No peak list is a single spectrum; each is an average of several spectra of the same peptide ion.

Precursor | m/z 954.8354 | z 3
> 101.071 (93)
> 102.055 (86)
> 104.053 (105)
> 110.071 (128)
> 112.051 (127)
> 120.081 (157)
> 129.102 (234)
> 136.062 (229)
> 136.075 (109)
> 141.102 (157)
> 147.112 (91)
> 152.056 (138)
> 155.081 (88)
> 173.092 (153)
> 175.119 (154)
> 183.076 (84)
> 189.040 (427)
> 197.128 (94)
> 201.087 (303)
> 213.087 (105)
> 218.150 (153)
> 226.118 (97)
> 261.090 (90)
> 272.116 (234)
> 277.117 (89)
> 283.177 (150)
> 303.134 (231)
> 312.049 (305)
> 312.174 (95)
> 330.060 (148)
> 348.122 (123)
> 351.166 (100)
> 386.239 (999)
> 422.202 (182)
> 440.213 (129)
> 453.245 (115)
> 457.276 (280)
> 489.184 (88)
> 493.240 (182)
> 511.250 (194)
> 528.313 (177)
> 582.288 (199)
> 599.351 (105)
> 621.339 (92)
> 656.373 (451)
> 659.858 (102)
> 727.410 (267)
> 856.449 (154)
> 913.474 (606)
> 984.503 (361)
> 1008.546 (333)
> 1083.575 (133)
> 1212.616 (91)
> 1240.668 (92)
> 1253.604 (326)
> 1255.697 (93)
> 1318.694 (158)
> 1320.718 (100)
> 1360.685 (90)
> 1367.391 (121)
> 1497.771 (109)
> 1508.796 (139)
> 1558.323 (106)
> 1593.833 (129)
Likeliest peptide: VTVGDKVSTGSLIM[Oxidation]VFEVAGEAGAAAPAAK
Posterior probability: 0.90
PTMs: oxidation on M14
Theoretical neutral mass: 2861.4845 Da
Explained intensity: 39%
Ions assigned:
- 102.055: imm(E)
- 104.053: imm(M)
- 120.081: imm(F)
- 129.102: y1-18
- 147.112: y1
- 218.150: y2
- 386.239: y4
- 457.276: y5
- 528.313: y6
- 599.351: y7
- 656.373: y8
- 727.410: y9
- 856.449: y10
- 913.474: y11
- 984.503: y12
- 1083.575: y13
- 1212.616: y14
- 1240.668: b13-17

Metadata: The sample is from Escherichia coli. Fragmentation = HCD.